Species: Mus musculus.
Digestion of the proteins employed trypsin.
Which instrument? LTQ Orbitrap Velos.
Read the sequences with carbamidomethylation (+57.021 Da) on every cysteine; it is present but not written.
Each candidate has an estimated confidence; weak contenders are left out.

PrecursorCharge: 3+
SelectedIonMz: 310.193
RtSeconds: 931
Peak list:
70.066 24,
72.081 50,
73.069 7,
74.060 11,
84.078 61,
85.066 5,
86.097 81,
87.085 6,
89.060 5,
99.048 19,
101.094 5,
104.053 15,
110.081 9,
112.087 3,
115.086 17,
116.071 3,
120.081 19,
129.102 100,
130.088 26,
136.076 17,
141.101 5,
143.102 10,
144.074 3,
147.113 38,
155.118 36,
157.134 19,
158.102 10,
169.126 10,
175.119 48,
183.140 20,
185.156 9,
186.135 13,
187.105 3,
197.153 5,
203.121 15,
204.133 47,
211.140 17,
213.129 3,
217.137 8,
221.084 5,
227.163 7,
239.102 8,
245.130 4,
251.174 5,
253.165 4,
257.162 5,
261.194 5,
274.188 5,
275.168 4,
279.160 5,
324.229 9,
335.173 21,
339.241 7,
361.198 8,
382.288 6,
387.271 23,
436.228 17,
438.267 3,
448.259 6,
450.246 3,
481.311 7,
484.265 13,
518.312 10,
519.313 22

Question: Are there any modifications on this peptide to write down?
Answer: Nope.

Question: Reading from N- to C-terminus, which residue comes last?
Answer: K (lysine).

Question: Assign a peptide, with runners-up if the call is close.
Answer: AAKPLLMGK (prob. 0.99)

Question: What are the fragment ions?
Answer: 147.113: y1, 74.060: y1 2+, 204.133: y2, 335.173: y3, 448.259: y4, 481.311: b5, 129.102: y1-H2O, 130.088: y1-NH3, 187.105: y2-NH3, 253.165: b3-H2O, 115.086: a2, 324.229: internal-PLL, 339.241: internal-KPL, 70.066: immonium P, 86.097: immonium L/I, 104.053: immonium M

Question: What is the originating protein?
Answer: Retinal-specific phospholipid-transporting ATPase ABCA4 (Abca4, O35600), residues 389 to 397.

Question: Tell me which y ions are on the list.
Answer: y1, y2, y3 and y4.

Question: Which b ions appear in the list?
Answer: b5.